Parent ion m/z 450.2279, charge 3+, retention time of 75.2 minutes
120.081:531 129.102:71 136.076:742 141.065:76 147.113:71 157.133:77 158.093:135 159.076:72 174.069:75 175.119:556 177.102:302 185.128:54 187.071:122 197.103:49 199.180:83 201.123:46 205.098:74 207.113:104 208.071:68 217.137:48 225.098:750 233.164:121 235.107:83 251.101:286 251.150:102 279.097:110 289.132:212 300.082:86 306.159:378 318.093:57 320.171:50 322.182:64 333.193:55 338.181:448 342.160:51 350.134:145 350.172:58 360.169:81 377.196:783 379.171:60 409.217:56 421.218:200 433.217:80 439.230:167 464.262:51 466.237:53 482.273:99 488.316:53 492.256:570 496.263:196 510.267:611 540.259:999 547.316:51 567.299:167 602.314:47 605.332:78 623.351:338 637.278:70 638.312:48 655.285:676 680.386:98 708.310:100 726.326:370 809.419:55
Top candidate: SHITALADYAMR (very high, 99%)
Calculated monoisotopic mass: 1347.6605 Da
Precursor error: +1.0 ppm
Share of listed intensity explained: 76%
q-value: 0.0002
Taxon: Homo sapiens
Precursor neutral mass: 1347.662 Da
Residues whose order the peaks leave open: S1-H2
Peak labels: 136.076: immonium Y, 157.133: internal AL-CO, 158.093: y1-NH3, 159.076: internal AD-CO, 175.119: y1, 185.128: internal AL, 187.071: internal AD, 197.103: a2, 207.113: internal YA-CO, 225.098: b2, 235.107: internal YA, 251.101: internal DY-CO, 251.150: internal HI, 279.097: internal DY, 289.132: y2-NH3, 306.159: y2, 320.171: b3-H2O, 338.181: b3, 350.134: internal ADY, 360.169: y3-NH3, 377.196: y3, 421.218: b4-H2O, 439.230: b4, 482.273: a5, 492.256: b5-H2O, 510.267: b5, 540.259: y4, 623.351: b6, 637.278: y5-H2O, 655.285: y5, 708.310: y6-H2O, 726.326: y6, 809.419: b8

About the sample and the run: The sample derives from Homo sapiens. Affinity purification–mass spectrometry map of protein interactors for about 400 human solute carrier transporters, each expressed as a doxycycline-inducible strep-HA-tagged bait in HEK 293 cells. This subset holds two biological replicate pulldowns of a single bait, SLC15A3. Conditions of this sample: strain: HEK 293 Jump In T-REx; material: cells; genotype: overexpression of strep-HA-tagged SLC15A3; treatment: doxycycline induction; dose: 1 µg/mL doxycycline; time: 24 h induction; medium: high-glucose DMEM with 10% FBS; extract: StrepTactin affinity purification. Digested with trypsin. Fragmentation was carried out by HCD, with Q Exactive as the instrument.